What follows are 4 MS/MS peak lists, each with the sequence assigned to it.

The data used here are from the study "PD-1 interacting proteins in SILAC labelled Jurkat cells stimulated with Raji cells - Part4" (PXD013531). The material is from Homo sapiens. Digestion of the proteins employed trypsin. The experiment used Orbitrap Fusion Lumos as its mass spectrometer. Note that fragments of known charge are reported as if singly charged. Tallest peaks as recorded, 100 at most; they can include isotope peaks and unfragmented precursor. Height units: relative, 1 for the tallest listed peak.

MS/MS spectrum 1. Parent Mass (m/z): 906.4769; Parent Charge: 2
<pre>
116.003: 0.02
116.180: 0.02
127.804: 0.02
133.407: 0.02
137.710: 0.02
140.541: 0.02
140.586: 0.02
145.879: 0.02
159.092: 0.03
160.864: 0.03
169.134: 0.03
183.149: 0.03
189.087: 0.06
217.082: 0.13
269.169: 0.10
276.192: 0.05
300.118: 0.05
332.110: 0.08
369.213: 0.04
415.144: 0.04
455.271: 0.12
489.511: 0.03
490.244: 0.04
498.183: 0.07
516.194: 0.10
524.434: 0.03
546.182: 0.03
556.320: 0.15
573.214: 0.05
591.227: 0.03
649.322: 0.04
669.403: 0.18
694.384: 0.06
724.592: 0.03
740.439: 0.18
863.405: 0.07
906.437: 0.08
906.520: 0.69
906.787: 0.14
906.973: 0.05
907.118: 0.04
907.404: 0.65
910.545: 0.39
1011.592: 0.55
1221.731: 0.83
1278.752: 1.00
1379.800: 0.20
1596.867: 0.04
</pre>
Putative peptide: SEDTTGPITGLALTSVNK(+8) - almost certain, 99%
Identified fragments:
1278.752  y13
1221.731  y12
1011.592  y10
910.545  y9
1379.800  y14
669.403  y6
740.439  y7
556.320  y5
217.082  b2
455.271  y4
269.169  y2
516.194  b5-H2O
332.110  b3
189.087  a2
573.214  b6-H2O
369.213  internal TGPI
415.144  b4-H2O
591.227  b6

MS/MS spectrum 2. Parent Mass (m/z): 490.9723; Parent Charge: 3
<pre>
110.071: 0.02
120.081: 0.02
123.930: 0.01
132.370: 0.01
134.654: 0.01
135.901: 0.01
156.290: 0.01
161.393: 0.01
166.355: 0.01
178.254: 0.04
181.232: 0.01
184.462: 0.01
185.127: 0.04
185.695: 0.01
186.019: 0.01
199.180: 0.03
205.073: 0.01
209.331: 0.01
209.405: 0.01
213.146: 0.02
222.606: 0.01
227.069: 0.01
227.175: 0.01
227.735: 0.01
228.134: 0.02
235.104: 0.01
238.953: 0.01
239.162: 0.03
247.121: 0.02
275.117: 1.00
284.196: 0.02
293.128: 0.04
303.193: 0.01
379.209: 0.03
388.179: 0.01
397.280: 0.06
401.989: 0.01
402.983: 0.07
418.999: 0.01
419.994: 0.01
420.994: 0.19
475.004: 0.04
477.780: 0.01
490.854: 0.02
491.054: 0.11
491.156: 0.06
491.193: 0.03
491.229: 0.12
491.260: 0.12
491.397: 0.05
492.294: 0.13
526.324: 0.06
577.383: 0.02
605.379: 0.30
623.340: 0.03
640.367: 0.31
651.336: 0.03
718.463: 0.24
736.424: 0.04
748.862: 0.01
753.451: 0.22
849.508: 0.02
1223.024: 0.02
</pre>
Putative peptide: IHGALLILNELVR(+10) - almost certain, 99%
Identified fragments:
640.367  y5
605.379  b6
718.463  b7
753.451  y6
526.324  y4
397.280  y3
736.424  y6-NH3
185.127  y1
199.180  internal LL-CO
379.209  b4
623.340  y5-NH3
110.071  immonium H
284.196  y2
577.383  a6
228.134  internal LN
849.508  y7-NH3
303.193  b6++
227.175  internal LL

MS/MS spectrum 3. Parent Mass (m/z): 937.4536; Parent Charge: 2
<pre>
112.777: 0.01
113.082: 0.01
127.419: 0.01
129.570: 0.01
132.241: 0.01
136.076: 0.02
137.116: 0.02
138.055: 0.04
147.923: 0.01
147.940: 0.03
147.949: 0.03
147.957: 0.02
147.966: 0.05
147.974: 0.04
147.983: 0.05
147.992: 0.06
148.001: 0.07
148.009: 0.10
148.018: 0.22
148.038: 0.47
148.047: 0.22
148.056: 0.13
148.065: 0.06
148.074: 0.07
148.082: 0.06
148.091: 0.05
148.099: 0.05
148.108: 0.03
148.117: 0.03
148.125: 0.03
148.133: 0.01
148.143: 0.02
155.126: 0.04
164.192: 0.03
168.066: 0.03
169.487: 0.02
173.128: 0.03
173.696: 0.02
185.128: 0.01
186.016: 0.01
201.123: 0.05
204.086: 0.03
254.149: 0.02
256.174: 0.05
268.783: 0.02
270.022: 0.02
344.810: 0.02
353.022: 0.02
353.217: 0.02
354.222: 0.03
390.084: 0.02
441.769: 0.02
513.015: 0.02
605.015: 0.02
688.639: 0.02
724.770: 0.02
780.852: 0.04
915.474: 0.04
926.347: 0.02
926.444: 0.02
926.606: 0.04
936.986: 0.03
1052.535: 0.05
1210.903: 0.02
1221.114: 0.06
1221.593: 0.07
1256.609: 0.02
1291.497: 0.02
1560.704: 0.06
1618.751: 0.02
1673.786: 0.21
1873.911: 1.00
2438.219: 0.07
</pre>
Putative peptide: TVIGC(cam)SGFHGDC(cam)LTLTK(+8) - highly likely, 85%
Identified fragments:
1873.911  prec
1673.786  y15
1560.704  y14
201.123  b2
1052.535  y9
256.174  y2
780.852  y14++
155.126  y1
915.474  y8
173.128  a2
353.217  b4-H2O
1618.751  b15
137.116  y1-H2O
1256.609  y11
1291.497  b12

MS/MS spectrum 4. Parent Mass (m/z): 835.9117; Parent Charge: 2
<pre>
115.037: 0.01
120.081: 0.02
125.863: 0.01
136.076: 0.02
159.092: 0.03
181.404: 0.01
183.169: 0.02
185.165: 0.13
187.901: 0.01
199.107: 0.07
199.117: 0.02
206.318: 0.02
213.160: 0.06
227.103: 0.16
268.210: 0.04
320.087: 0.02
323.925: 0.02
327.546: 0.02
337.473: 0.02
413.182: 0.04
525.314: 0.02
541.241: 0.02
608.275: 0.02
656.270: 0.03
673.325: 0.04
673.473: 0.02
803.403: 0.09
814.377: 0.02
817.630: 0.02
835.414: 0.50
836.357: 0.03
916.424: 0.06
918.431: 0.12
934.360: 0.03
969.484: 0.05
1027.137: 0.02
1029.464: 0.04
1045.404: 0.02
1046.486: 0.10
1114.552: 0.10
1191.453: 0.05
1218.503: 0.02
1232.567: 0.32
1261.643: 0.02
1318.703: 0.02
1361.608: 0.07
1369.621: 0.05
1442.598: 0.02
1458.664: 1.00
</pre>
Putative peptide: IVPEWQDYDQEIK(+8) - almost certain, 99%
Identified fragments:
1458.664  y11
1232.567  y9
227.103  internal PE
185.165  a2
918.431  y7
1046.486  y8
803.403  y6
199.107  internal PE-CO
1361.608  y10
213.160  b2
413.182  internal PEW
268.210  y2
1029.464  y8-NH3
656.270  internal PEWQD
159.092  immonium W
525.314  y4
541.241  internal PEWQ
136.076  immonium Y
608.275  y9-NH3++